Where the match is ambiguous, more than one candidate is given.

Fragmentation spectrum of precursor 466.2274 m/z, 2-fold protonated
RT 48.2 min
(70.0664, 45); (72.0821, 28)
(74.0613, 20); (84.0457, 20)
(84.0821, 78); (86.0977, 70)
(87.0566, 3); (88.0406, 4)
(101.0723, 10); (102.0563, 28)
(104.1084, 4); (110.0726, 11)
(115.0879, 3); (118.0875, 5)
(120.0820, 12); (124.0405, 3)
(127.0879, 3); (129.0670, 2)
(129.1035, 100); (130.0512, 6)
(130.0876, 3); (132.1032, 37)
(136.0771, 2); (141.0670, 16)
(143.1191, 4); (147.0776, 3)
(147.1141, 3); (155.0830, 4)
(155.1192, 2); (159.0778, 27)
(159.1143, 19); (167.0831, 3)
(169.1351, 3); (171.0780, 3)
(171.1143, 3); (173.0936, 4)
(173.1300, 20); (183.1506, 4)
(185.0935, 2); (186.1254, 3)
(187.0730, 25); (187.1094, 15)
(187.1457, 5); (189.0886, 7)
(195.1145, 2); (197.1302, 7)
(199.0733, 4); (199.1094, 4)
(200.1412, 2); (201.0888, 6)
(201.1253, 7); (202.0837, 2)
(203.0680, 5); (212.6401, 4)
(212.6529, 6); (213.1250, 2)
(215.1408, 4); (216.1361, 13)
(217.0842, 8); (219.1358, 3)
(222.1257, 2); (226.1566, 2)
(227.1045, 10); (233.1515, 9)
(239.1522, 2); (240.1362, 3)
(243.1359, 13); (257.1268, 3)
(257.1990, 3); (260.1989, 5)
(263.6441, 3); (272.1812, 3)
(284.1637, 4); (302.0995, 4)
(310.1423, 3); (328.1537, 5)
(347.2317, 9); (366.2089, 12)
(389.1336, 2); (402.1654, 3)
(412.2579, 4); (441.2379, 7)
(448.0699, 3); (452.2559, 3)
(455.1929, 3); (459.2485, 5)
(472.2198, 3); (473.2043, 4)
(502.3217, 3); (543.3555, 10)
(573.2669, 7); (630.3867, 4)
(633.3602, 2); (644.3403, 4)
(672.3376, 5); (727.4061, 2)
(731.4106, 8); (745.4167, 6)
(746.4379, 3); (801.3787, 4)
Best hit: SEQGAPETL
Confidence: near certain
Modifications: none | Theoretical neutral mass: 930.4294 Da | Mass error: +11.6 ppm | Bond coverage: 5 of 8 | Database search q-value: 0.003 | Organism: Homo sapiens | Precursor neutral mass: 930.440 Da
What each peak is:
imm(P) 70.0664
imm(T) 74.0613
imm(E-H2O) 84.0457
imm(L/I) 86.0977
imm(Q) 101.0723
imm(E) 102.0563
y1 132.1032
a2 189.0886
b2-H2O 199.0733
y2-H2O 215.1408
b2 217.0842
y2 233.1515
int QGA 257.1268
int PET-H2O 310.1423
int PET 328.1537
b4 402.1654
y4-H2O 441.2379
b5-H2O 455.1929
y4 459.2485
b5 473.2043
Likely also present: GEDSPVSKL [z=2] - b2 187.0730, y2 260.1989, b3 302.0995, y3 347.2317, b4 389.1336, y5 543.3555, y6 630.3867, y7 745.4167

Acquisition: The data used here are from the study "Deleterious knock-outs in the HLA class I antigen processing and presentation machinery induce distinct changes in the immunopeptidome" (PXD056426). Species: Homo sapiens. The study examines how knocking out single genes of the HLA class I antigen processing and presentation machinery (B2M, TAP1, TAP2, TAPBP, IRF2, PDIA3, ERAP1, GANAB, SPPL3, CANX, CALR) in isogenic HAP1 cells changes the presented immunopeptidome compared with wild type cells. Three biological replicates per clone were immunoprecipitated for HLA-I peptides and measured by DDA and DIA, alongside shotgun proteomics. Recorded for this sample: strain: HAP1; material: cultured cells; extract: HLA class I immunopeptides (W6/32 immunoprecipitation). The peptides were analyzed without enzymatic digestion. Instrument = Q Exactive HF; fragmentation = HCD.